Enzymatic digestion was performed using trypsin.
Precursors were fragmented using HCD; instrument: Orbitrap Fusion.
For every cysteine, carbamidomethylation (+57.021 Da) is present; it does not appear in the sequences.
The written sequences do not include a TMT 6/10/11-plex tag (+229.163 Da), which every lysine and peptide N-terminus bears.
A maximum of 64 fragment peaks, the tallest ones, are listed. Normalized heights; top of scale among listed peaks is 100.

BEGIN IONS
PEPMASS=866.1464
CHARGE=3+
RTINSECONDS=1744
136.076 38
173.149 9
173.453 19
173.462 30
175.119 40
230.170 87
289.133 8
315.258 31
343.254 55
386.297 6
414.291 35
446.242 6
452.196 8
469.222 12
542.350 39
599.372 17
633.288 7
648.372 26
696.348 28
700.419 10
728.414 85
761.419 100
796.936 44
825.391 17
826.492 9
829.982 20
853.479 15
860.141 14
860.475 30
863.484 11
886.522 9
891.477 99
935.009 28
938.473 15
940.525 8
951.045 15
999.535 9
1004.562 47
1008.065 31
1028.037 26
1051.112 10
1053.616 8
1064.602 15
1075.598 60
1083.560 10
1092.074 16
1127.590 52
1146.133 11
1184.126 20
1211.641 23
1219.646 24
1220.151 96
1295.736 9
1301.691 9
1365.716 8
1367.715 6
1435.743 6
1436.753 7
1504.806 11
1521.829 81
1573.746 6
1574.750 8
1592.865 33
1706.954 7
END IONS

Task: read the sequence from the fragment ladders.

The precursor at m/z 866.1464 with charge 3+ has a neutral mass of 2595.417 Da.

Beginning at water plus a proton (19.018), read the y ions from the C-terminus:
y1 175.119: +156.101 = R
y3 469.222: +294.103 = a gap that fits F + M(+15.99), or M + Y (order open)
y5 696.348: +227.126 = a gap that fits A + R, or L/I + N, or Q + V (order open)
y6 825.391: +129.043 = E
y7 938.473: +113.082 = L/I
y8 1295.736: +357.263 = K(+229.16)
y10 1521.829: +226.093 = a gap that fits E + P (order open)
y11 1592.865: +71.036 = A
From the final y ion to the full peptide (MH+): 1003.56 = unidentified residues

The b-ion series, read from the N-terminus, with a start of 1.007 (one proton):
b1 343.254: +342.247 = L/I with the terminal +229.16
b2 414.291: +71.037 = A
b3 542.350: +128.059 = Q
b4 599.372: +57.022 = G
b5 728.414: +129.042 = E
b6 891.477: +163.063 = Y
b7 1004.562: +113.085 = L/I
b8 1075.598: +71.036 = A
b10 1301.691: +226.093 = a gap that fits E + P (order open)

Sequence with mass gaps: LAQGEYLA<gap 226.093>KLE<gap 227.126><gap 294.103>R. L is written for L/I.

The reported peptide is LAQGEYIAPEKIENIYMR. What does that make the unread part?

- PE: calculated 226.095, observed 226.093
- NI: calculated 227.127, observed 227.126
- YM: calculated 294.104, observed 294.103
Whole peptide: calculated 2595.414 Da, measured 2595.417.

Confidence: 99%
Peaks accounted for: 761.419 = y10(2+); 891.477 = b6; 230.170 = cleaved tag; 728.414 = b5; 1521.829 = y10; 1075.598 = b8; 343.254 = b1; 1127.590 = y17(2+); 1004.562 = b7; 796.936 = y11(2+); 175.119 = y1; 542.350 = b3; 136.076 = immonium Y; 414.291 = b2; 1592.865 = y11; 315.258 = a1; 1008.065 = b14(2+); 860.475 = parent-17(3+); 696.348 = y5; 935.009 = y13(2+); 1028.037 = y15(2+); 648.372 = y8(2+); 829.982 = b11(2+); 599.372 = b4; 825.391 = y6; 1092.074 = y16(2+); 853.479 = y12(2+); 1064.602 = b15(2+); 938.473 = y7; 951.045 = b13(2+); 860.141 = parent-18(3+); 469.222 = y3; 863.484 = a6; 1146.133 = b16(2+); 1504.806 = y10-17; 1083.560 = y16-17(2+); 700.419 = a5; 886.522 = b12(2+); 1301.691 = b10; 999.535 = y14(2+); 826.492 = PEKIE internal; 1295.736 = y8; 289.133 = y2-17; 452.196 = y3-17; 940.525 = PEKIEN internal; 386.297 = a2